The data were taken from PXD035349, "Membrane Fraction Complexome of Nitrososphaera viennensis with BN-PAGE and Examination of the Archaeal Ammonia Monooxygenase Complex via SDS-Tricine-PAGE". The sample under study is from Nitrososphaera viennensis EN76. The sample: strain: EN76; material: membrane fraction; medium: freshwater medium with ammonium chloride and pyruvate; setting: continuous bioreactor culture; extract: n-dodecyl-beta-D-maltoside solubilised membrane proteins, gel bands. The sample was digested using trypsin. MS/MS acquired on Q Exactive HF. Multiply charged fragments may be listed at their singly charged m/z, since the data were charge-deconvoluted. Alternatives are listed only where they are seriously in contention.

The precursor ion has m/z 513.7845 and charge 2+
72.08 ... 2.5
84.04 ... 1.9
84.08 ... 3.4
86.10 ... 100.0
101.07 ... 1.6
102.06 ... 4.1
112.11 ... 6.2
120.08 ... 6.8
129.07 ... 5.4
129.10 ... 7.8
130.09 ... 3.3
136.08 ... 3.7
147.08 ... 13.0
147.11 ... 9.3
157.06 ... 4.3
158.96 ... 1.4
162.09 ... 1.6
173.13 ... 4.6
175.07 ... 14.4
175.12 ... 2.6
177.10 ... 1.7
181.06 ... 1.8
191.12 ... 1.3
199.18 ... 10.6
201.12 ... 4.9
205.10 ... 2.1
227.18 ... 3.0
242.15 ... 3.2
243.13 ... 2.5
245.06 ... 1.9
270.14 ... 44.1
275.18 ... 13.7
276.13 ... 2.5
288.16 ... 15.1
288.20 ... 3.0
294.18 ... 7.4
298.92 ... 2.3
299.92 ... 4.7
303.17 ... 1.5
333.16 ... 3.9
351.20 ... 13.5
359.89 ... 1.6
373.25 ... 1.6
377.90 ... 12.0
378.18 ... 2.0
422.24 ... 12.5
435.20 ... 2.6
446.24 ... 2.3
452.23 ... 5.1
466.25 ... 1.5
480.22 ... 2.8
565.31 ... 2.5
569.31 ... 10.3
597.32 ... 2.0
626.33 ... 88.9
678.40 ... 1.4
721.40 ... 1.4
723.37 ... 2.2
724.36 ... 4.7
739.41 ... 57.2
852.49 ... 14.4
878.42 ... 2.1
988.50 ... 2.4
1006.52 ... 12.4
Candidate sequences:
1. SSLLGFAGFK [high]
Modified residues: none | Molecular formula: C49H75N11O13 | Monoisotopic mass: 1025.5546 Da | Precursor error: -0.1 ppm | Explained intensity: 79% | Cleavages seen: 8 of 9 | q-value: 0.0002 | Protein match: 50S ribosomal protein L3 (rpl3p, A0A060HGI5) | Location: 40-49 | Order not shown by the fragments: none
Explained peaks: 84.08: immonium K-NH3, 86.10: immonium L/I, 101.07: int(AG-CO), 120.08: immonium F, 129.07: int(AG), 129.10: y1-H2O, 130.09: y1-NH3, 147.08: a2, 147.11: y1, 157.06: b2-H2O, 173.13: int(SL-CO), 175.07: b2, 177.10: int(GF-CO), 199.18: int(LL-CO), 201.12: int(SL), 205.10: int(GF), 227.18: int(LL), 270.14: b3-H2O, 276.13: int(GFA), 288.16: b3, 294.18: y2, 333.16: int(GFAG), 351.20: y3, 422.24: y4, 569.31: y5, 626.33: y6, 739.41: y7, 852.49: y8